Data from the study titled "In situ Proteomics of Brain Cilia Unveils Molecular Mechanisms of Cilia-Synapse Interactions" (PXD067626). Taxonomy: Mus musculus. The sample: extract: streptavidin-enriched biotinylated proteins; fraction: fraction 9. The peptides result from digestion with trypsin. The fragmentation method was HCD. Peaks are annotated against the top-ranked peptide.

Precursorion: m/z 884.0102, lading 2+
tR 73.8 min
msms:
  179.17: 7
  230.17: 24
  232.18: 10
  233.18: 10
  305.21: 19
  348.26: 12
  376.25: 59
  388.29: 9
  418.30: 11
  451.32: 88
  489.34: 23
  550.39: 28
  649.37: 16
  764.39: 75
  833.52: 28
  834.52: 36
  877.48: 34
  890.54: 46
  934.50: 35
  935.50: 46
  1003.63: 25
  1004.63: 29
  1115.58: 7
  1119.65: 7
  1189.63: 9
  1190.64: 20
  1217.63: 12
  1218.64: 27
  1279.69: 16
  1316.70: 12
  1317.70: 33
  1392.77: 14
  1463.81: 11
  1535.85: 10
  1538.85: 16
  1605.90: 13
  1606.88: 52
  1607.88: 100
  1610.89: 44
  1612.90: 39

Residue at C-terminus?
Lysine, written K.

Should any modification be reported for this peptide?
Yes, the peptide is modified: a TMTpro tag on the N-terminus, carbamidomethylation on C3 and a TMTpro tag on K10.

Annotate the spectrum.
305.21 → cleaved tag
348.26 → a1
376.25 → b1
451.32 → y1
489.34 → b2
550.39 → y2
649.37 → b3
764.39 → b4
833.52 → y4
877.48 → b5
890.54 → y5
934.50 → b6
1003.63 → y6
1004.63 → y6 13C
1189.63 → a8
1217.63 → b8
1316.70 → b9

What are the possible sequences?
(+304.21)-ALC(+57.02)DLGPWVK(+304.21), probability 99%

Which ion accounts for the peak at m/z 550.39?
That peak, m/z 550.39, is y2: the last 2 residues (VK), charge 1+.

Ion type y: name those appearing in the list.
y1, y2, y4, y5 and y6.

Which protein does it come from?
Vitamin K epoxide reductase complex subunit 1-like protein 1 (Vkorc1l1, Q6TEK5), residues 48 to 57.

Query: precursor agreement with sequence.
m/z (calc) = 884.0096; error = +0.7 ppm.